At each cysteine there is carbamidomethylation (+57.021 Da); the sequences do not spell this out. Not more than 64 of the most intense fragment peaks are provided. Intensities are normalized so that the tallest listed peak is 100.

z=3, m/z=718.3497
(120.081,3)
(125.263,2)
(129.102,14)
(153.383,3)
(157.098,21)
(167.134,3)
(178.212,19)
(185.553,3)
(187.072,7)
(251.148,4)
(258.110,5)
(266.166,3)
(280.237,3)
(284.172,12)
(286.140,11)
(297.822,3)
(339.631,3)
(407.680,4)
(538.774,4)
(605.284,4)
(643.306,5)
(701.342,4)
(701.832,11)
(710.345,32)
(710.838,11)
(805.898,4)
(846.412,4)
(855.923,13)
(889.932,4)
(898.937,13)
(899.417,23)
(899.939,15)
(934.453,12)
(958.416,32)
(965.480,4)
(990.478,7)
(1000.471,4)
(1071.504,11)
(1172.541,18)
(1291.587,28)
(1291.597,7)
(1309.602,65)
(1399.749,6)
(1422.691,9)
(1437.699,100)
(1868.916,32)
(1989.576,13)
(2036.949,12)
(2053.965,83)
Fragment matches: [(284.17, "y2 +HK"), (643.31, "y5 +TEE"), (958.42, "y8 +GEE"), (1071.50, "y9 +I"), (1172.54, "y10 +T"), (1309.60, "y11 +H"), (1422.69, "y12 +L"), (898.94, "y16++"), (934.45, "y17++ +A"), (2053.97, "y19 +GE"), (157.10, "b2 +VG"), (286.14, "b3 +E"), (1291.59, "y11-H2O"), (846.41, "y15-H2O++"), (889.93, "y16-H2O++"), (990.48, "y18-NH3++"), (2036.95, "y19-NH3"), (129.10, "a2"), (187.07, "int. GE"), (258.11, "int. GEA")]
Leading candidate: VGEASTSVLHTIGEETEEHK
ID confidence: 99%
Could also be: none close
PTMs: none
Formula: C90H145N25O36
Share of listed intensity explained: 52%
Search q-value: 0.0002
From protein: Talin-1 isoform X1 (LOC113499982, A0A7E5W6Y1)
Position in protein: 664-683
Taxon: Trichoplusia ni
Neutral mass: 2152.027 Da
Stretches of unproven order: S5-V8, G13-E15, T16-E18, H19-K20

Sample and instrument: Species in the dataset: Spodoptera frugiperda and Trichoplusia ni. Sample conditions: strain: High Five; material: cells; extract: tryptic peptides, high pH reversed-phase prefractionated; method: MaxQuant Andromeda peak list, HCD FTMS. The sample was digested using trypsin. Peaks come from MaxQuant's processed lists, in which most multiply charged fragments are given as 1+.